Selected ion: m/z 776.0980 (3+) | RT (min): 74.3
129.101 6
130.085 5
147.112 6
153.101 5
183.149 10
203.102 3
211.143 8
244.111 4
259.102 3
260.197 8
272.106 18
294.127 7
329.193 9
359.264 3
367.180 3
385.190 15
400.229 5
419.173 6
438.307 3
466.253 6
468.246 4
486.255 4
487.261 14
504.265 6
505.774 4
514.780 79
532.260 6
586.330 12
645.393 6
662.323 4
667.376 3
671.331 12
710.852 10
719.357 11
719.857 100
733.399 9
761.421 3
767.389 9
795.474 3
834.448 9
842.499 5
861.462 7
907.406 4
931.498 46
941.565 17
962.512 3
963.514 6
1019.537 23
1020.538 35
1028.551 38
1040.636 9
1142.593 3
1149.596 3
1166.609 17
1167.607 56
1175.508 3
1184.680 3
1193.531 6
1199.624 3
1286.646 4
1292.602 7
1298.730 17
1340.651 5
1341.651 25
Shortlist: {"TTSTLKPIVVSGNPPTFVSAPGR": "almost certain"}
Mods: none
Precursor mass error: +1.3 ppm
Backbone bonds with an ion: 15 of 22
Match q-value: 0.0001
Protein's organism: Pisum sativum
Observed mass: 2325.272 Da
Order not shown by the fragments: S3-L5, K6-I8, P21-R23
Fragment annotation: 203.102 = b_2 | 259.102 = SGN internal | 329.193 = y_3 | 400.229 = y_4 | 438.307 = KPIV internal | 466.253 = y_9^2 | 486.255 = b_5-H2O | 487.261 = y_5 | 504.265 = b_5 | 505.774 = y_10-H2O^2 | 514.780 = y_10^2 | 586.330 = y_6 | 733.399 = y_7 | 834.448 = y_8 | 842.499 = b_8 | 931.498 = y_9 | 941.565 = b_9 | 1028.551 = y_10 | 1040.636 = b_10 | 1142.593 = y_11 | 1184.680 = b_12 | 1199.624 = y_12 | 1286.646 = y_13 | 1298.730 = b_13

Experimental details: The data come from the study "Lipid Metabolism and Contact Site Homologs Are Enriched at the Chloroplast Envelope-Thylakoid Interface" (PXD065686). Sample: Lathyrus oleraceus. Sample details: material: chloroplast membrane fraction; extract: sucrose gradient membrane fraction, in-gel tryptic digest. The proteins were cleaved with trypsin. Acquisition was done on Orbitrap Eclipse.